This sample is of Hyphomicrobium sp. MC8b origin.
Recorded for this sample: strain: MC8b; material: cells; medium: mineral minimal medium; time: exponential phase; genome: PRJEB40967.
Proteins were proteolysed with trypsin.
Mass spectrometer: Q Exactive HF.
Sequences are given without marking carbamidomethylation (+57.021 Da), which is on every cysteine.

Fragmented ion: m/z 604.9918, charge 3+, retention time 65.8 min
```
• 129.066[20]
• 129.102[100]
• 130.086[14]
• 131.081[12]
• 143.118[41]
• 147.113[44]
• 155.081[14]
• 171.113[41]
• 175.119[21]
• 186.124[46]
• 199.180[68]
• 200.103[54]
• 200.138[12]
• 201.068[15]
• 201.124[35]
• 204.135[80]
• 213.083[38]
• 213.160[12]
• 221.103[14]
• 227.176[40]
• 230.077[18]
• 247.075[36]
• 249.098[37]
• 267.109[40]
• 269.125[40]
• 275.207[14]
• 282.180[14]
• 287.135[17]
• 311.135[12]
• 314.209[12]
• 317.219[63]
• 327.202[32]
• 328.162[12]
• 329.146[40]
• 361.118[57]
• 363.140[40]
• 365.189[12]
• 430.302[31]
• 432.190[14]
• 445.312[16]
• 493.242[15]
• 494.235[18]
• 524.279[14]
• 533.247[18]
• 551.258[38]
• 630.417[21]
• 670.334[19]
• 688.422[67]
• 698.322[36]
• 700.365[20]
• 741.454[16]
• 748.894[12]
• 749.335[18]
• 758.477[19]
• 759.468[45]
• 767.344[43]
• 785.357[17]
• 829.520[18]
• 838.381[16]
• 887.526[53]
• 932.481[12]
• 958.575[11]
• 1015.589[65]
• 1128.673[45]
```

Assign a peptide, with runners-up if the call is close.
1. EHGGLGFSAQAQSLILGK [0.99]

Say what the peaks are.
129.102 [y1-H2O], 204.135 [y2], 317.219 [y3], 186.124 [y2-H2O], 147.113 [y1], 767.344 [b8-H2O], 363.140 [b4-H2O], 267.109 [b2], 269.125 [internal SAQ-H2O], 551.258 [b6], 249.098 [b2-H2O], 698.322 [b7], 430.302 [y4], 630.417 [y6], 670.334 [a7], 758.477 [y7], 829.520 [y8], 494.235 [b5], 533.247 [b6-H2O], 287.135 [internal SAQ], 785.357 [b8], 741.454 [y7-NH3], 838.381 [b9-H2O], 130.086 [y1-NH3], 328.162 [internal QAQ], 314.209 [internal SLI]

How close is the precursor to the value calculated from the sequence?
The calculated m/z comes out at 604.9916, for an error of +0.3 ppm.

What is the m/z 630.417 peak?
Assignment for m/z 630.417: y6, i.e. the last 6 residues (SLILGK), charge 1+.

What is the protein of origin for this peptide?
Acyl-coenzyme A dehydrogenase (fadE, N0BD18, Hyphomicrobium denitrificans), residues 174 to 191.